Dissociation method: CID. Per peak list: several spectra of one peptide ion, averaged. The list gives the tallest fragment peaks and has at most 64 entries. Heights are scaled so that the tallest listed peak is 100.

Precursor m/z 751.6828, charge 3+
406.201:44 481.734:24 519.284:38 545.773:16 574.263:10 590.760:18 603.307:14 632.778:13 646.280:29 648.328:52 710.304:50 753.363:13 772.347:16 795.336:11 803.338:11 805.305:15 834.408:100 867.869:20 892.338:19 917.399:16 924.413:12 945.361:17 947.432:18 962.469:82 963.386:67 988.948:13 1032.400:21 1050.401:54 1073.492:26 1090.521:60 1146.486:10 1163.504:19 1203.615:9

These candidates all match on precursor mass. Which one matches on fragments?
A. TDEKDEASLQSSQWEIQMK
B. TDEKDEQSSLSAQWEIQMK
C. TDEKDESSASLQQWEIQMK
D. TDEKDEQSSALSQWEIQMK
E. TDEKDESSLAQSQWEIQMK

The peptide is TDEKDESSASLQQWEIQMK (C). b and y ions matched to peaks: 12 for A, 11 for B, 19 for C, 11 for D and 13 for E.

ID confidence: very strong
Peak assignments:
* 834.408 = y6
* 962.469 = y7
* 963.386 = b9
* 1090.521 = y8
* 1050.401 = b10
* 648.328 = y5
* 710.304 = b13++
* 406.201 = y3
* 519.284 = y4
* 646.280 = b12++
* 1073.492 = y8-NH3
* 481.734 = y7++
* 1032.400 = b10-H2O
* 867.869 = b15++
* 892.338 = b8
* 1163.504 = b11
* 945.361 = b9-H2O
* 545.773 = y8++
* 805.305 = b7
* 924.413 = b16++
* 803.338 = b14++
* 1146.486 = b11-NH3
* 1203.615 = y9